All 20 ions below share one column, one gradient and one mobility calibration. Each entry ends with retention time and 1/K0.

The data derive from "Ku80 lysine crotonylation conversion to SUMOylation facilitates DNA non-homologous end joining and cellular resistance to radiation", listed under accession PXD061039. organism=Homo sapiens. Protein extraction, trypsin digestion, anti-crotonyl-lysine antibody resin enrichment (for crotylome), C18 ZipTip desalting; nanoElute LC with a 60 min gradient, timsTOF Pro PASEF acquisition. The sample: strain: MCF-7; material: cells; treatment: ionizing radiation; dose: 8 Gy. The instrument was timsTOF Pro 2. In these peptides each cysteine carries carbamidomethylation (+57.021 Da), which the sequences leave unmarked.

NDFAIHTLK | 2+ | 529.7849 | 16.8 min | 0.896
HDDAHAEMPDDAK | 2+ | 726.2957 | 3.9 min | 0.974
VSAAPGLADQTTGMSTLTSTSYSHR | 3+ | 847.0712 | 36.3 min | 1.079
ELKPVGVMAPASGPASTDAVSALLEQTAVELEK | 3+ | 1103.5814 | 82.6 min | 1.145
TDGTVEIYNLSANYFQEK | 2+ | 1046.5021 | 61.9 min | 1.186
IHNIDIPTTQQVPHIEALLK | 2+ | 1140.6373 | 55.1 min | 1.271
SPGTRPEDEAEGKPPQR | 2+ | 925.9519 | 5.3 min | 1.081
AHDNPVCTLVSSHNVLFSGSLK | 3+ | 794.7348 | 53.1 min | 0.997
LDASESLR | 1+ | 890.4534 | 9.7 min | 1.113
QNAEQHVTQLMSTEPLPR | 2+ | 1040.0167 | 37.4 min | 1.204
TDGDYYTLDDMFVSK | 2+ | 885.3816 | 60.5 min | 1.109
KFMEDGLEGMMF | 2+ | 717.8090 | 69.1 min | 0.989
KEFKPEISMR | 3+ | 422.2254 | 10.7 min | 0.825
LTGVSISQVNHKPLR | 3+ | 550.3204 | 15.9 min | 0.852
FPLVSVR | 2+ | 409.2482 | 32.8 min | 0.800
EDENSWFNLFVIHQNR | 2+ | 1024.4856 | 72.9 min | 1.174
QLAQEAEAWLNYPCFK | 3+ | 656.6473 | 69.3 min | 0.928
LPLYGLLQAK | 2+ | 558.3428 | 54.9 min | 0.904
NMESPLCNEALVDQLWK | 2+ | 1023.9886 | 72.8 min | 1.183
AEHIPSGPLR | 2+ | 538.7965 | 10.5 min | 0.864